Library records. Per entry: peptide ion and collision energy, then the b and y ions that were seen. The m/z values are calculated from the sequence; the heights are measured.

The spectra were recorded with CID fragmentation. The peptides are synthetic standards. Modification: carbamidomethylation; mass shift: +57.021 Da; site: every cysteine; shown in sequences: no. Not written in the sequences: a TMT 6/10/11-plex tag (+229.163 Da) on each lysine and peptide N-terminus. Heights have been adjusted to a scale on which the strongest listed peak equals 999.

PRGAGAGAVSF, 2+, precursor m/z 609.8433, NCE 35
253.118=150 y2
334.706=10 b5^2+
352.187=20 y3
370.224=20 b6^2+
398.735=60 b7^2+
434.254=490 b8^2+
483.788=999 b9^2+
527.304=899 b10^2+
668.404=20 b5
739.441=40 b6
796.463=60 b7
867.500=370 b8
966.568=370 b9
1053.600=40 b10

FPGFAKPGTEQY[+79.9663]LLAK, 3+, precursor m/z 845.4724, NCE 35
376.276=200 y1
377.239=400 b1
447.313=180 y2
458.759=10 y5^2+
531.313=30 b3
553.842=490 b6^2+
560.397=120 y3
587.310=20 y7^2+
602.368=20 b7^2+
630.879=40 b8^2+
666.344=20 y9^2+
673.481=130 y4
678.381=60 b4
681.403=120 b9^2+
714.870=110 y10^2+
745.924=200 b10^2+
749.418=90 b5
809.953=160 b11^2+
893.499=40 y11^2+
916.511=70 y5
929.018=50 y12^2+
931.468=100 b12^2+
988.010=70 b13^2+
1002.552=70 y13^2+
1031.063=440 y14^2+
1044.569=180 y6
1079.589=999 y15^2+
1106.676=190 b6
1173.612=20 y7
1274.660=30 y8
1331.681=80 y9
1361.798=10 b9
1428.734=240 y10

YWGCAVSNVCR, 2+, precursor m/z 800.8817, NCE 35
318.150=130 y5^2+
335.150=70 y2
393.234=719 b1
434.218=80 y3
548.261=90 y4
579.313=350 b2
635.293=400 y5
636.334=360 b3
734.361=180 y6
805.398=50 y7
867.402=500 b5
965.429=230 y8
966.471=769 b6
1022.451=909 y9
1053.503=170 b7
1167.545=260 b8
1208.530=999 y10
1266.614=220 b9
1426.645=160 b10

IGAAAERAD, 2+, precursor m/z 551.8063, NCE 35
205.082=20 y2
245.616=10 y4^2+
316.654=20 y6^2+
343.254=190 b1
361.183=200 y3
400.276=80 b2
449.769=999 b7^2+
471.313=340 b3
485.288=519 b8^2+
490.226=40 y4
542.350=539 b4
561.263=50 y5
613.387=230 b5
632.300=100 y6
703.337=60 y7
742.430=350 b6
760.358=529 y8

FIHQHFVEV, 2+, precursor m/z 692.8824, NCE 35
247.129=30 y2
377.239=60 b1
378.224=30 b4^2+
446.753=380 b5^2+
448.225=40 y7^2+
490.323=50 b2
493.266=40 y4
520.287=849 b6^2+
569.822=729 b7^2+
627.382=140 b3
630.325=120 y5
634.343=999 b8^2+
755.440=230 b4
758.383=20 y6
892.499=120 b5
895.442=30 y7
1008.526=10 y8
1039.568=30 b6
1138.636=10 b7

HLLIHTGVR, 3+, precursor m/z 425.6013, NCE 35
166.108=45 y3^2+
175.119=500 y1
240.660=136 b2^2+
274.187=45 y2
285.161=999 y5^2+
297.202=681 b3^2+
331.209=454 y3
341.703=363 y6^2+
353.744=409 b4^2+
367.229=318 b1
398.245=363 y7^2+
432.257=954 y4
472.798=772 b6^2+
480.313=590 b2
501.308=318 b7^2+
550.843=908 b8^2+
569.315=954 y5
593.397=818 b3
682.399=363 y6
706.481=908 b4

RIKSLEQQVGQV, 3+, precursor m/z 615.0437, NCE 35
246.145=12 y2
303.166=122 y3
386.271=24 b1
402.235=24 y4
428.810=24 b3^2+
472.326=110 b4^2+
499.355=49 b2
528.868=97 b5^2+
530.293=49 y5
593.390=670 b6^2+
657.419=158 b7^2+
658.352=49 y6
721.448=621 b8^2+
729.430=24 y11^2+
770.982=451 b9^2+
787.394=24 y7
799.493=475 b10^2+
856.613=24 b3
863.522=365 b11^2+
900.479=999 y8
1056.729=110 b5

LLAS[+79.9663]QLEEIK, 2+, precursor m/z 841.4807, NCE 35
343.254=50 b1
376.276=90 y1
430.768=20 y5^2+
456.338=50 b2
489.360=60 y2
527.375=50 b3
618.402=50 y3
747.445=999 y4
822.432=10 b5
860.529=30 y5
935.516=20 b6
988.588=50 y6
1064.559=30 b7
1155.586=30 y7
1193.602=30 b8
1226.623=20 y8
1306.686=40 b9
1339.707=20 y9

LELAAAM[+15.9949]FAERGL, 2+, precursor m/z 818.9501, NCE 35
343.254=370 b1
345.224=280 y3
346.690=30 y6^2+
472.297=999 b2
474.267=100 y4
545.304=110 y5
583.305=10 y11^2+
585.381=699 b3
647.827=40 y12^2+
656.418=769 b4
692.373=949 y6
724.892=410 b11^2+
727.455=719 b5
753.403=430 b12^2+
798.492=659 b6
839.408=100 y7
910.445=260 y8
945.528=240 b7
981.482=340 y9
1052.519=350 y10
1092.596=110 b8
1163.633=120 b9
1165.603=380 y11
1292.676=190 b10
1294.646=300 y12

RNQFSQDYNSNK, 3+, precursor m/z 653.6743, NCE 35
250.661=10 b2^2+
314.690=20 b3^2+
376.276=60 y1
386.271=10 b1
388.224=20 b4^2+
431.740=20 b5^2+
490.319=80 y2
495.770=50 b6^2+
500.314=20 b2
549.275=10 y7^2+
553.283=999 b7^2+
577.351=140 y3
592.791=20 y8^2+
628.373=30 b3
634.815=240 b8^2+
691.394=210 y4
735.352=70 b10^2+
775.441=20 b4
792.374=60 b11^2+
854.457=290 y5
969.484=40 y6
990.532=20 b6
1105.559=30 b7

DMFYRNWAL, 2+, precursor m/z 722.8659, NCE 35
345.197=350 b1
471.739=280 b5^2+
476.238=130 b2
485.251=30 y7^2+
503.261=20 y4
528.760=240 b6^2+
550.771=20 y8^2+
621.800=539 b7^2+
623.306=310 b3
657.319=999 b8^2+
659.362=100 y5
786.369=190 b4
822.426=130 y6
942.471=70 b5
969.494=200 y7
1056.513=30 b6
1100.535=460 y8
1242.593=20 b7
1313.630=10 b8